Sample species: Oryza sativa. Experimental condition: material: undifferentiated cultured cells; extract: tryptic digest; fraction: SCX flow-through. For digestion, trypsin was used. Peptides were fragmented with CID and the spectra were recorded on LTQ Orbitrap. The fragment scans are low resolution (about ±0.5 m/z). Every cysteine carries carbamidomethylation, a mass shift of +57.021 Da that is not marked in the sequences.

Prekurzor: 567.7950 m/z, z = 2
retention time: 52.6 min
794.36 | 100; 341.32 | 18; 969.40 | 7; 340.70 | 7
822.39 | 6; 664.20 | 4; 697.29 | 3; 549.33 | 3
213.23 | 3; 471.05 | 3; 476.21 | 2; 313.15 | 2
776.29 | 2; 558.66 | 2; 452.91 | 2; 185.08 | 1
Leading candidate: LVQPPEGTFF (confidence 0.99)
Mods: none
Theoretical neutral mass: 1133.5757 Da
Mass error: -0.2 ppm
Explained intensity: 89%
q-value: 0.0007
Precursor neutral mass: 1133.575 Da
Order taken from the database: L1-V2, P5-E6, G7-T8
Peak identities: 471.05 -> y4, 697.29 -> y6, 794.36 -> y7, 213.23 -> b2, 341.32 -> b3, 664.20 -> b6, 822.39 -> b8, 969.40 -> b9, 776.29 -> y7-H2O, 185.08 -> a2